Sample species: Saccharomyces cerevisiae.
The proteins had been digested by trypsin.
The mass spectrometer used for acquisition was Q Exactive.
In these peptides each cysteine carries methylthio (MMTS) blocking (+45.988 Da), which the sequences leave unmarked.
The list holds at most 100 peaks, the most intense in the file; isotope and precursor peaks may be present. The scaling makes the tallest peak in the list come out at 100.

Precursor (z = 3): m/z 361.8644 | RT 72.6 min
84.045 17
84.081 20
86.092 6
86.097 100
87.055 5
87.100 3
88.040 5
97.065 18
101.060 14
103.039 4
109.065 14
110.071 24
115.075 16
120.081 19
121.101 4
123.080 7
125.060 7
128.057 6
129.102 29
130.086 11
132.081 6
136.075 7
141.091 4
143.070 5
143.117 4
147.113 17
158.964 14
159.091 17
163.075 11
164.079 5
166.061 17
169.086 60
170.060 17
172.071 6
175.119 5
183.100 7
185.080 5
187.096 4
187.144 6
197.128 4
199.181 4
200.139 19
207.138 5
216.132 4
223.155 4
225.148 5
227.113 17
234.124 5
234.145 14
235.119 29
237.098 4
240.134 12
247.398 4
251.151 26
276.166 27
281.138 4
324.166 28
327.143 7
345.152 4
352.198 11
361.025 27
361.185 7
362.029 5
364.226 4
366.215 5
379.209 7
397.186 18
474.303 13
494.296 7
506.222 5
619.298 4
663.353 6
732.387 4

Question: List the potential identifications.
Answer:
1. TLHILDDTR [0.95]

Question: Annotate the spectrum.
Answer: 86.097 Imm-L/I, 87.100 Imm-L/I 13C, 88.040 Imm-D, 110.071 Imm-H, 175.119 y1, 187.096 y3-H2O 2+, 187.144 a2, 197.128 b2-H2O, 276.166 y2, 352.198 b3, 506.222 y4, 619.298 y5, 732.387 y6

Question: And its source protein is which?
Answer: PHO85 cyclin-8 (PCL8, Q08966), residues 478 to 486.